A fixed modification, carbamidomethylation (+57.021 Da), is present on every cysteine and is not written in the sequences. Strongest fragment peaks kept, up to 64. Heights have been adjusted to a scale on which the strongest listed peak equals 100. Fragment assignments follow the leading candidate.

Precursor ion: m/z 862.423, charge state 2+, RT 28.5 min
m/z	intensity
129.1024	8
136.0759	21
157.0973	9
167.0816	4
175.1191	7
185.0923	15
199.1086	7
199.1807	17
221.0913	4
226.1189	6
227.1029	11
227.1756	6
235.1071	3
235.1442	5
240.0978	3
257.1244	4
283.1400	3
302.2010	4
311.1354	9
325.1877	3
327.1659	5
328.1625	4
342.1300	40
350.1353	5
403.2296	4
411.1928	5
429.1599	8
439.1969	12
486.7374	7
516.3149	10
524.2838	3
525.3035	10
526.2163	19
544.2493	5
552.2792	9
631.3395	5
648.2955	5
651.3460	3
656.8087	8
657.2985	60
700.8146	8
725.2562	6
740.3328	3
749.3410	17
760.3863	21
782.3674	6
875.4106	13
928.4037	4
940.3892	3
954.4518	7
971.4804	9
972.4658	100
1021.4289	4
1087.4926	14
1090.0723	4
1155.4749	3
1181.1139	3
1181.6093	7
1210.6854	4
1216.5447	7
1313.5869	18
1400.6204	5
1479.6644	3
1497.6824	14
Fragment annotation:
- y1, 175.1191
- y3, 403.2296
- y4, 516.3149
- y5, 631.3395
- y6, 760.3863
- y7, 875.4106
- y8, 972.4658
- y8++, 486.7374
- y9, 1087.4926
- y9++, 544.2493
- y10, 1216.5447
- y11, 1313.5869
- y11++, 657.2985
- y12, 1400.6204
- y12++, 700.8146
- y13, 1497.6824
- y13++, 749.3410
- b2, 227.1756
- y8-H2O, 954.4518
- y11-H2O++, 648.2955
- y13-H2O, 1479.6644
- y13-H2O++, 740.3328
- a2, 199.1807
- int. PS-CO, 157.0973
- int. PS-H2O, 167.0816
- int. PS, 185.0923
- int. PE-CO, 199.1086
- int. PE, 227.1029
- int. PED, 342.1300
- int. SPED, 429.1599
- int. PSPED, 526.2163
Match: IIPSPEDPN[Deamidated]EDIVER
Certainty: 99%
Competing matches: none
PTMs: deamidation on N9
Molecular formula: C74H118N18O29
Theoretical neutral mass: 1722.8312 Da
Share of listed intensity explained: 71%

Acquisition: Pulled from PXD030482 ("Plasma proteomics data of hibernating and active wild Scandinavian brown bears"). The sample is from Ursus arctos arctos. Sample conditions: material: blood plasma (EDTA); extract: 50K MWCO filter permeate. Protease for the digest: trypsin. Instrument = Q Exactive HF; fragmentation = HCD.